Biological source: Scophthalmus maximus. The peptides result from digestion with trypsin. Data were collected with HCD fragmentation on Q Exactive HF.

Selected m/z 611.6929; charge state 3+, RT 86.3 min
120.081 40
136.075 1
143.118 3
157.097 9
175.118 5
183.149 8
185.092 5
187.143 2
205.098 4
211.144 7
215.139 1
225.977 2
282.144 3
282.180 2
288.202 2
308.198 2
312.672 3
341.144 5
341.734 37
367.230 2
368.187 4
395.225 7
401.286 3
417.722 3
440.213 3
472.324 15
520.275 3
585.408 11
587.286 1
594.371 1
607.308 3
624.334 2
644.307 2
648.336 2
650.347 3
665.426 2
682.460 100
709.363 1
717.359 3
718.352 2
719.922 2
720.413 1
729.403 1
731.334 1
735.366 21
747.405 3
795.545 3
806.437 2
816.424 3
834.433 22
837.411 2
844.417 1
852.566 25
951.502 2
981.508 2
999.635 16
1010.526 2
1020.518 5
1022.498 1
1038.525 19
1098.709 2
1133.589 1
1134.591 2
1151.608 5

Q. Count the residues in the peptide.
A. Length: 17 residues.

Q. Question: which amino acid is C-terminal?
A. Arginine, R.

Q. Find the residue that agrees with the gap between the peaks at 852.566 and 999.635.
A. Between the peaks lies a gap of 147.069, matching phenylalanine (F), for which the residue mass is 147.068.

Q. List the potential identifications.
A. SPPLPDQVFGLPLALLR
Match confidence: firm, 99%
Next best: none

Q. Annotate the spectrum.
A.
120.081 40 imm. F
136.075 1 ?
143.118 3 ?
157.097 9 a_2
175.118 5 y_1
183.149 8 PL-CO internal
185.092 5 b_2
187.143 2 ?
205.098 4 FG internal
211.144 7 PL internal
215.139 1 ?
225.977 2 ?
282.144 3 b_3
282.180 2 PLA internal
288.202 2 y_2
308.198 2 PPL internal
312.672 3 ?
341.144 5 PDQ internal
341.734 37 y_6++
367.230 2 ?
368.187 4 ?
395.225 7 b_4
401.286 3 y_3
417.722 3 ?
440.213 3 PDQV internal
472.324 15 y_4
520.275 3 PPLPD internal
585.408 11 y_5
587.286 1 PDQVF internal
594.371 1 ?
607.308 3 b_6
624.334 2 ?
644.307 2 PDQVFG internal
648.336 2 PPLPDQ internal
650.347 3 PLPDQV internal
665.426 2 ?
682.460 100 y_6
709.363 1 ?
717.359 3 b_7-H2O
718.352 2 ?
719.922 2 y_13++
720.413 1 ?
729.403 1 ?
731.334 1 ?
735.366 21 b_7
747.405 3 ?
795.545 3 y_7
806.437 2 a_8
816.424 3 b_8-H2O
834.433 22 b_8
837.411 2 ?
844.417 1 ?
852.566 25 y_8
951.502 2 ?
981.508 2 b_9
999.635 16 y_9
1010.526 2 a_10
1020.518 5 b_10-H2O
1022.498 1 ?
1038.525 19 b_10
1098.709 2 y_10
1133.589 1 b_11-H2O
1134.591 2 b_11-NH3
1151.608 5 b_11

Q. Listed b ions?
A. b2, b3, b4, b6, b7, b8, b9, b10 and b11.

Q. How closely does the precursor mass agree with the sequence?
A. Calculated m/z: 611.6926; error: +0.5 ppm.